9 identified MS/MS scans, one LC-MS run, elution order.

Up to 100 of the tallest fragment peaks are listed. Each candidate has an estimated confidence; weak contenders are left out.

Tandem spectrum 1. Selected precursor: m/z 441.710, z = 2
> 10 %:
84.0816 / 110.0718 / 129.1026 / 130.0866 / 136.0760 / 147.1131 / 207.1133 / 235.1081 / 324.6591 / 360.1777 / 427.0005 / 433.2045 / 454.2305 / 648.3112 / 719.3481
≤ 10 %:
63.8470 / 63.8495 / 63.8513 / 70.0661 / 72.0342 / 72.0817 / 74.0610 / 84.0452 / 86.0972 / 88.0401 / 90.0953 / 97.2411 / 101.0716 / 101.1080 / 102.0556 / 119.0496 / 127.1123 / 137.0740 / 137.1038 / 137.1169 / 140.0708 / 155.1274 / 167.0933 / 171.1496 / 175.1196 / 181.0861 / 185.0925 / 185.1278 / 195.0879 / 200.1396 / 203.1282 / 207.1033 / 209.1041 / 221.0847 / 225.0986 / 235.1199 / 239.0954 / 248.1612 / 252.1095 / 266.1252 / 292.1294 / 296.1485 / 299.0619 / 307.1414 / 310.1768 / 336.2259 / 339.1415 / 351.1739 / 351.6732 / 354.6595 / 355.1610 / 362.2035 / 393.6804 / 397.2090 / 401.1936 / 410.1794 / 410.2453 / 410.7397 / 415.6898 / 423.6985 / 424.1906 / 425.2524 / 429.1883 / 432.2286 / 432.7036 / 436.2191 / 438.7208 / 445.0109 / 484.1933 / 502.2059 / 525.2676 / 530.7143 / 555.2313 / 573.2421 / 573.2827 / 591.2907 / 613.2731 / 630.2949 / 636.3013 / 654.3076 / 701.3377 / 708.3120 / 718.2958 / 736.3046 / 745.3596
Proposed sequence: YAGHGSYK (confidence 99%)
Formula: C40H55N11O12 | Bonds covered: 7 of 7
Peak annotations: 136.0760 = immonium Y, 207.1133 = a2, 648.3112 = y6, 360.1777 = y7 2+, 235.1081 = b2, 324.6591 = y6 2+, 129.1026 = y1-H2O, 719.3481 = y7, 147.1131 = y1, 84.0816 = immonium K-NH3, 110.0718 = immonium H, 454.2305 = y4, 130.0866 = y1-NH3, 591.2907 = y5, 296.1485 = y5 2+, 432.7036 = precursor-H2O 2+, 195.0879 = GH internal, 573.2421 = b6, 292.1294 = b3, 718.2958 = b7-H2O, 401.1936 = a4, 339.1415 = GHGS internal, 555.2313 = b6-H2O, 397.2090 = y3, 429.1883 = b4, 736.3046 = b7, 167.0933 = GH-CO internal, 310.1768 = y2, 436.2191 = y4-H2O, 701.3377 = y7-H2O, 630.2949 = y6-H2O, 573.2827 = y5-H2O, 252.1095 = GHG internal, 351.1739 = y7-H2O 2+, 266.1252 = AGH internal, 101.1080 = immonium K, 708.3120 = a7

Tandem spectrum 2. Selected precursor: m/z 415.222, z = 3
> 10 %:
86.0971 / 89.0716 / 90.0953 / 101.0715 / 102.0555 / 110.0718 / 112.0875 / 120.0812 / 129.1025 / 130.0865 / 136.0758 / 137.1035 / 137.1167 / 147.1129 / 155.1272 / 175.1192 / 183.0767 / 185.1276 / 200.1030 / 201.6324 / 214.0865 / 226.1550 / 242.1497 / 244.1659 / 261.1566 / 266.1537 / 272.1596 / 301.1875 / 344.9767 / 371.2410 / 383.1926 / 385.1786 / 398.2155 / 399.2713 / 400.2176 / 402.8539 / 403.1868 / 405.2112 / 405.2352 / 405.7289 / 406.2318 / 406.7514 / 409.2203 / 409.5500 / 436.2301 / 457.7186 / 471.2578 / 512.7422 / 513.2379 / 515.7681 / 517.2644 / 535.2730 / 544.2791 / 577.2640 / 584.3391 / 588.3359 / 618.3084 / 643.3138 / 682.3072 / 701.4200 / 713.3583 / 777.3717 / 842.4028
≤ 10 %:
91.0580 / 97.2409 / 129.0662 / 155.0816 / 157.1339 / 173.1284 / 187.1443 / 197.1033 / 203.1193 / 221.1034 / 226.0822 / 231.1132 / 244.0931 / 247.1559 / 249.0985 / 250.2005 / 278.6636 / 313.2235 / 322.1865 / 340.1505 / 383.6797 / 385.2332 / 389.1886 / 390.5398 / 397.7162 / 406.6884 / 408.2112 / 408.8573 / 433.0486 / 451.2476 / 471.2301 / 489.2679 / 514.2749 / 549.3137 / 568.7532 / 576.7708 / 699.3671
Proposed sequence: GREQLEEARR (confidence 99%)
Formula: C49H86N20O18 | Bonds covered: 6 of 9
Peak annotations: 175.1192 = y1, 86.0971 = immonium L/I, 201.6324 = y3 2+, 535.2730 = b9 2+, 266.1537 = y4 2+, 102.0555 = immonium E, 101.0715 = immonium Q, 409.5500 = precursor-NH3 3+, 842.4028 = b7, 515.7681 = y8 2+, 112.0875 = immonium R-NH3, 713.3583 = b6, 643.3138 = y5-NH3, 409.2203 = precursor-H2O 3+, 451.2476 = y7 2+, 514.2749 = y4-NH3, 385.2332 = y3-NH3, 197.1033 = b2-NH3, 471.2301 = b4

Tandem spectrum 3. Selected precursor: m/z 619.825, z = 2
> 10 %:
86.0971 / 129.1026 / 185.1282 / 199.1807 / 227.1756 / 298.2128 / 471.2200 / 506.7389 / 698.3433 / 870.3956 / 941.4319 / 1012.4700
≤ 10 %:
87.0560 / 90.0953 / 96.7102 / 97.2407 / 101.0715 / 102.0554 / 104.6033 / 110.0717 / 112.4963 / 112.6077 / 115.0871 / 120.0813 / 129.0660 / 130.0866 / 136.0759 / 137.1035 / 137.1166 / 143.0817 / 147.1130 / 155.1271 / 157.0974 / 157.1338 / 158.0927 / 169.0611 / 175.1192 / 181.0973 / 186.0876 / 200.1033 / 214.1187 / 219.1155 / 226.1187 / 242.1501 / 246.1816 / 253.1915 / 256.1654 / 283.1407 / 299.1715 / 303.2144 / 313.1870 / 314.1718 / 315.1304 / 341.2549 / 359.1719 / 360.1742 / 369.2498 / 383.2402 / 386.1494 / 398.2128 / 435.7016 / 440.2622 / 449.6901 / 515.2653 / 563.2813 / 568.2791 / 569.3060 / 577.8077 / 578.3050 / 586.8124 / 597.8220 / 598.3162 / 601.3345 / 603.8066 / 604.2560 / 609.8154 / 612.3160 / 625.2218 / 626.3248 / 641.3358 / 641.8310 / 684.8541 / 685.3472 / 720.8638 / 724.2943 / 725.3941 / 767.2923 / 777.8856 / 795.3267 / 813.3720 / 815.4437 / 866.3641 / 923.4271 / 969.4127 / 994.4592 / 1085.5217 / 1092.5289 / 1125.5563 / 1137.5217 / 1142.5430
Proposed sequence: LLAAGDEEGHVK (confidence 99%)
Formula: C53H87N15O19 | Bonds covered: 11 of 11
Peak annotations: 199.1807 = a2, 1012.4700 = y10, 227.1756 = b2, 86.0971 = immonium L/I, 870.3956 = y8, 941.4319 = y9, 298.2128 = b3, 506.7389 = y10 2+, 698.3433 = y6, 185.1282 = LA internal, 129.1026 = y1-H2O, 471.2200 = y9 2+, 563.2813 = y11 2+, 147.1130 = y1, 813.3720 = y7, 440.2622 = y4, 143.0817 = AA internal, 110.0717 = immonium H, 569.3060 = y5, 115.0871 = AA-CO internal, 435.7016 = y8 2+, 246.1816 = y2, 256.1654 = LAA internal, 369.2498 = b4, 101.0715 = AG-CO internal, 341.2549 = a4, 157.1338 = LA-CO internal, 1125.5563 = y11, 130.0866 = y1-NH3, 994.4592 = y10-H2O, 129.0660 = AG internal, 102.0554 = immonium E, 313.1870 = LAAG internal, 383.2402 = y3, 200.1033 = AAG internal, 315.1304 = AAGD internal, 1092.5289 = b11, 923.4271 = y9-H2O

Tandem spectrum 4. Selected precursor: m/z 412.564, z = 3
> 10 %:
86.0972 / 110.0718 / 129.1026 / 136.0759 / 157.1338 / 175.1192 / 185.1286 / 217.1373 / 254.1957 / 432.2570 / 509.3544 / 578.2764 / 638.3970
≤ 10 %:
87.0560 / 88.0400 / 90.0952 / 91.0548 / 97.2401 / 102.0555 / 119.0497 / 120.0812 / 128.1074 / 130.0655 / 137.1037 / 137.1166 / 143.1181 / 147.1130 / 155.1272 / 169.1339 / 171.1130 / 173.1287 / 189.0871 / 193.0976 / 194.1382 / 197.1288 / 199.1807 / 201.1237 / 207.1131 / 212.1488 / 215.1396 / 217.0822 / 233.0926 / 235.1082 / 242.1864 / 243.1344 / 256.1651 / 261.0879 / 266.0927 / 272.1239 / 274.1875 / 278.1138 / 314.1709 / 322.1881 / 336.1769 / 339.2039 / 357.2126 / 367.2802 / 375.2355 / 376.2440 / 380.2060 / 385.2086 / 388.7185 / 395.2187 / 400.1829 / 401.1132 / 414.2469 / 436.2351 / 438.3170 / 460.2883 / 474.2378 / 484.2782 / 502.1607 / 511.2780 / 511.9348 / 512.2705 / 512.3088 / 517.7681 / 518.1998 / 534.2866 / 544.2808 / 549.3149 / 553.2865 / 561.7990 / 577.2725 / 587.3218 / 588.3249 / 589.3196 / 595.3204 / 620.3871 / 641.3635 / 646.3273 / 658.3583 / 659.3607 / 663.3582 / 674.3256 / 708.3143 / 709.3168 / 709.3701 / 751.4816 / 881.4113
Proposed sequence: IKIGDNYGTVR (confidence 99%)
Formula: C54H90N16O17 | Bonds covered: 9 of 10
Peak annotations: 86.0972 = immonium L/I, 136.0759 = immonium Y, 432.2570 = y4, 175.1192 = y1, 169.1339 = b3-H2O 2+, 375.2355 = y3, 414.2469 = y4-H2O, 561.7990 = y10 2+, 274.1875 = y2, 641.3635 = b6, 595.3204 = y5, 881.4113 = y8, 242.1864 = b2, 553.2865 = y10-NH3 2+, 87.0560 = immonium N, 709.3701 = y6, 88.0400 = immonium D, 400.1829 = IGDN internal

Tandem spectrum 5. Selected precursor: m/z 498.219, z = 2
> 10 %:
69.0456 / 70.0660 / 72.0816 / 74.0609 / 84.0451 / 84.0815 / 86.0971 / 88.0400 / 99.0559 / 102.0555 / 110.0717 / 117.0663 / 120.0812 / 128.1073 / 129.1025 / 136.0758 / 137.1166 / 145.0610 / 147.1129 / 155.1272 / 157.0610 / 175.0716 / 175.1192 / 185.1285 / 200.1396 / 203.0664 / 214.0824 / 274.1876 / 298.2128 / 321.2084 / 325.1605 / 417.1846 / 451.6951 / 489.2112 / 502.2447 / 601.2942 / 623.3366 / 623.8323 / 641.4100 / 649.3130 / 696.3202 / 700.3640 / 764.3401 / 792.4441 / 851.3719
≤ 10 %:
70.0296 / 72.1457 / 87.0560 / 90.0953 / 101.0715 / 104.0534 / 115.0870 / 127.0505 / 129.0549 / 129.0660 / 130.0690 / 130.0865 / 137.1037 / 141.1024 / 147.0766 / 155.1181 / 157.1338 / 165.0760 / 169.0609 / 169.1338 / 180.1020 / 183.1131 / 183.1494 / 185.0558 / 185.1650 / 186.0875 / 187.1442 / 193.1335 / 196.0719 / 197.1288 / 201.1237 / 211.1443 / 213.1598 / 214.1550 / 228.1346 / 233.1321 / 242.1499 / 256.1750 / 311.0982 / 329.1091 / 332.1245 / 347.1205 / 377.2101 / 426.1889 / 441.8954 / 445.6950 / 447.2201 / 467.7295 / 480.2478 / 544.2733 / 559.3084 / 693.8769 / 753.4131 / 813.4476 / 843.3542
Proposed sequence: GSSDFC[+125.0477]VR (confidence 99%)
Formula: C41H62N12O15S | Bonds covered: 6 of 7
Peak annotations: 649.3130 = y4, 145.0610 = b2, 117.0663 = a2, 851.3719 = y6, 502.2447 = y3, 120.0812 = immonium F, 764.3401 = y5, 417.1846 = y6-H2O 2+, 88.0400 = immonium D, 175.1192 = y1, 214.0824 = b3-H2O, 72.0816 = immonium V, 325.1605 = y4 2+, 274.1876 = y2, 489.2112 = precursor-H2O 2+, 329.1091 = b4-H2O, 127.0505 = b2-H2O, 256.1750 = y2-H2O, 426.1889 = y6 2+, 347.1205 = b4

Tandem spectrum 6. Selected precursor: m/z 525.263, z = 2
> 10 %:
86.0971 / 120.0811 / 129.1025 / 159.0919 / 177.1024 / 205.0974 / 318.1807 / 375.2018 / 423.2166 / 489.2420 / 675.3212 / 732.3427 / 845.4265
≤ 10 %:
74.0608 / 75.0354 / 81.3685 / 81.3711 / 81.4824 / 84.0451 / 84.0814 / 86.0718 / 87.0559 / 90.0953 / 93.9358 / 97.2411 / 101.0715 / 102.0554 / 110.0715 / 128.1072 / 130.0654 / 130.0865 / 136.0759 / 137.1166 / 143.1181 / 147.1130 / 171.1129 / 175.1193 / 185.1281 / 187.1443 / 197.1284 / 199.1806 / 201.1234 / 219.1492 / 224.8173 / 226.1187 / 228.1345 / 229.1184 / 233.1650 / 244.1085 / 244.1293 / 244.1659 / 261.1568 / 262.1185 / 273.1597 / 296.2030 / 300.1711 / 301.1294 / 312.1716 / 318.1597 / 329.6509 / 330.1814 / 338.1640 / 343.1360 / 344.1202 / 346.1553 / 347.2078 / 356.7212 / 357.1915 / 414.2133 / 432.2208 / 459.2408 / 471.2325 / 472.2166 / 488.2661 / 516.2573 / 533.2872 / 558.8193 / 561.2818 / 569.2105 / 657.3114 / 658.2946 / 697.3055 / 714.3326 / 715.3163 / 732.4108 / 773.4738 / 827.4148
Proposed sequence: GFLGWGGGGNK (confidence 99%)
Formula: C48H68N14O13 | Bonds covered: 9 of 10
Peak annotations: 86.0971 = immonium L/I, 732.3427 = b8, 177.1024 = a2, 205.0974 = b2, 489.2420 = y6, 675.3212 = b7, 845.4265 = y9, 120.0811 = immonium F, 129.1025 = y1-H2O, 318.1807 = b3, 159.0919 = immonium W, 423.2166 = y9 2+, 375.2018 = b4, 432.2208 = y5, 329.6509 = y7-NH3 2+, 171.1129 = LG internal, 338.1640 = y7 2+, 516.2573 = precursor-H2O 2+, 147.1130 = y1, 533.2872 = a5, 347.2078 = a4, 84.0814 = immonium K-NH3, 261.1568 = y2, 244.1085 = GW internal, 561.2818 = b5, 143.1181 = LG-CO internal, 357.1915 = b4-H2O, 414.2133 = LGWG internal, 715.3163 = y8-NH3, 472.2166 = y6-NH3, 300.1711 = b3-H2O, 130.0865 = y1-NH3, 301.1294 = GWG internal, 658.2946 = y7-NH3, 714.3326 = b8-H2O, 244.1293 = y2-NH3, 657.3114 = b7-H2O, 87.0559 = immonium N

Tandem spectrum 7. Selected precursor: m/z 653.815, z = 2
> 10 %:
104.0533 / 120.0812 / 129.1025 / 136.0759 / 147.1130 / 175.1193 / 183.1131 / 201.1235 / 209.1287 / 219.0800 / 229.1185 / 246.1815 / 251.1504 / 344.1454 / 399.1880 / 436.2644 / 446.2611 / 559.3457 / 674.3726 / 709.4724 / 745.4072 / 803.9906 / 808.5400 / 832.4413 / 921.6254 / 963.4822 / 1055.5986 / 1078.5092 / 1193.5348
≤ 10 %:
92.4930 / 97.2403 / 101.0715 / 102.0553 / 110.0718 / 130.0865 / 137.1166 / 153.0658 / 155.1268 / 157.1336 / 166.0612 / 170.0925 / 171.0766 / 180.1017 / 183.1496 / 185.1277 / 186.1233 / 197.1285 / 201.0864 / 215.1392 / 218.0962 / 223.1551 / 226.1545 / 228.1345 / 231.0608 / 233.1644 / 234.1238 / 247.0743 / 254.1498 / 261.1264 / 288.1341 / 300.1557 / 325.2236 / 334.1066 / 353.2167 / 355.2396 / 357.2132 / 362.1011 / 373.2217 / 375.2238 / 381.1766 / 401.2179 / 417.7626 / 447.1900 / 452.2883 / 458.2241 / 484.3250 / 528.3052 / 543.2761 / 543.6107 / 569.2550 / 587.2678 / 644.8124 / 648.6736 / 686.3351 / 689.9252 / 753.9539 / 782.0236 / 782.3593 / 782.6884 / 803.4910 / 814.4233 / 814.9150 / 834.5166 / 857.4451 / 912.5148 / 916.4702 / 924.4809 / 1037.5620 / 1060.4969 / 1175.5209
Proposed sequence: LDDMSADLAEVK (confidence 99%)
Formula: C54H91N13O22S | Bonds covered: 11 of 11
Peak annotations: 344.1454 = b3, 832.4413 = y8, 229.1185 = b2, 201.1235 = a2, 1078.5092 = y10, 745.4072 = y7, 1193.5348 = y11, 129.1025 = y1-H2O, 963.4822 = y9, 246.1815 = y2, 559.3457 = y5, 674.3726 = y6, 147.1130 = y1, 219.0800 = MS internal, 446.2611 = y4, 104.0533 = immonium M, 375.2238 = y3, 357.2132 = y3-H2O, 130.0865 = y1-NH3, 185.1277 = LA internal, 102.0553 = immonium E, 157.1336 = LA-CO internal, 300.1557 = ADL internal, 644.8124 = precursor-H2O 2+, 231.0608 = DD internal, 1060.4969 = y10-H2O, 247.0743 = DM internal, 814.4233 = y8-H2O, 201.0864 = AE internal, 362.1011 = DDM internal, 334.1066 = DMS internal, 1175.5209 = y11-H2O

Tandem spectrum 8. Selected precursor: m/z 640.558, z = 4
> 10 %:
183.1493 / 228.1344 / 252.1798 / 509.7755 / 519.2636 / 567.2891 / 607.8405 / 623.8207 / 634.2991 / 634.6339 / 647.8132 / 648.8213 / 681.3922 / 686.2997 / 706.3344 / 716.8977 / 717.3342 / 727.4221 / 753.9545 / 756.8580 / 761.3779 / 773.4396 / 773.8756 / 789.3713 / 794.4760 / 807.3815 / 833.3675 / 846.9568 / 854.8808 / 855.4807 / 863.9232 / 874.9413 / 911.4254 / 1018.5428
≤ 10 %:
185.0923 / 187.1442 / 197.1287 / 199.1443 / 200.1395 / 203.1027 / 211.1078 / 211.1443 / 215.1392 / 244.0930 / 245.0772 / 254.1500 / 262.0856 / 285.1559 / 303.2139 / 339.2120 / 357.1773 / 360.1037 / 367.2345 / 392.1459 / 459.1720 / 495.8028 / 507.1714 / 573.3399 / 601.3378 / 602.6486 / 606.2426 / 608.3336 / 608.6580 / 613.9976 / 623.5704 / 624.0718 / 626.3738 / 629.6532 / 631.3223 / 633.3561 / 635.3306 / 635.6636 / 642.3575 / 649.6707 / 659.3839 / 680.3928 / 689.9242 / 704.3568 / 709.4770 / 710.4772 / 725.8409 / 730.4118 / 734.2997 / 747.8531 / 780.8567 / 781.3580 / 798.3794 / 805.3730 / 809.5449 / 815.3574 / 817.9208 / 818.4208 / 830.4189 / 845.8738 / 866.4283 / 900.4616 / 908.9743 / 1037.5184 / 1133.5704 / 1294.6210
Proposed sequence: VQVDDEFITTDYDYQTSHVKR (confidence 99%)
Formula: C112H167N29O40 | Bonds covered: 13 of 20
Peak annotations: 807.3815 = y13 2+, 756.8580 = y12 2+, 648.8213 = y10 2+, 706.3344 = y11 2+, 833.3675 = b7, 228.1344 = b2, 686.2997 = b6, 863.9232 = y14 2+, 727.4221 = y6, 509.7755 = y8 2+, 567.2891 = y9 2+, 1018.5428 = y8, 855.4807 = y7, 1133.5704 = y9, 200.1395 = a2, 360.1037 = DDE internal, 626.3738 = y5, 798.3794 = y13-H2O 2+, 507.1714 = DDEF internal, 211.1078 = b2-NH3, 747.8531 = y12-H2O 2+, 459.1720 = VDDE internal, 805.3730 = a7, 303.2139 = y2, 392.1459 = DEF internal, 815.3574 = b7-H2O

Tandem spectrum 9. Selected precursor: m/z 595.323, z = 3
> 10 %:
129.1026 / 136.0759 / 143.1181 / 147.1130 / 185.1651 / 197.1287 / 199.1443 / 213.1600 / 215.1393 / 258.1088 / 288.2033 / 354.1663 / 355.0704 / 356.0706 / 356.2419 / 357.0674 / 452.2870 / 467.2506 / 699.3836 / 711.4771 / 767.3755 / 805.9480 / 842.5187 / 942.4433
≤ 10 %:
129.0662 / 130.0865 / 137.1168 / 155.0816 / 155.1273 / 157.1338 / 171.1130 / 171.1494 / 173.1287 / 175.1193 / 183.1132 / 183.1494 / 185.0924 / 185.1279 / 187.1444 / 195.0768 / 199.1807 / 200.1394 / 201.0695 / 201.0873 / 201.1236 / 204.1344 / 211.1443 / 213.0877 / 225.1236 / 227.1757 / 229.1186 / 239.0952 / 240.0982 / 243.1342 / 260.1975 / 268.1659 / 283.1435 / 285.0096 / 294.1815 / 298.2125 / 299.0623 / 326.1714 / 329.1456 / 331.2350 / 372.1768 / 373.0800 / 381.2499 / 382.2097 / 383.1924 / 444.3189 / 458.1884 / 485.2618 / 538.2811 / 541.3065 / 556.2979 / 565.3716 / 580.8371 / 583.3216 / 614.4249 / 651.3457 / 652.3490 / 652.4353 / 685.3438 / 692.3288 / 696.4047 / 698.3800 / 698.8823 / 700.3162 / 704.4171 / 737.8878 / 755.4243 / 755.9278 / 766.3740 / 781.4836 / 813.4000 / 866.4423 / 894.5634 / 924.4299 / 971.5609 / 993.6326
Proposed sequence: EIEIAEQEMPGIIALK (confidence 99%)
Formula: C79H134N18O26S | Bonds covered: 13 of 15
Peak annotations: 711.4771 = y7, 356.2419 = y7 2+, 215.1393 = a2, 942.4433 = b8, 452.2870 = PGIIA internal, 842.5187 = y8, 129.1026 = y1-H2O, 354.1663 = b3-H2O, 147.1130 = y1, 467.2506 = b4-H2O, 225.1236 = b2-H2O, 243.1342 = b2, 614.4249 = y6, 458.1884 = AEQE internal, 565.3716 = PGIIAL internal, 298.2125 = IIA internal, 268.1659 = PGI internal, 685.3438 = b6, 971.5609 = y9, 372.1768 = b3, 556.2979 = b5, 331.2350 = y3, 444.3189 = y4, 698.8823 = y13-NH3 2+ isotope, 813.4000 = b7, 381.2499 = PGII internal, 698.3800 = y13-NH3 2+, 485.2618 = b4, 329.1456 = AEQ internal, 260.1975 = y2, 924.4299 = b8-H2O, 130.0865 = y1-NH3, 541.3065 = y10-H2O 2+

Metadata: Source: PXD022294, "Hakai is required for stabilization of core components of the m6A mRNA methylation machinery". The sample was taken from Drosophila melanogaster. Sample conditions: strain: S2R+; material: cells; silac mix: Hakai knockdown (heavy) vs lacZ control knockdown (light), forward. Proteolytic enzyme: trypsin. Instrument and fragmentation method: Q Exactive Plus, HCD.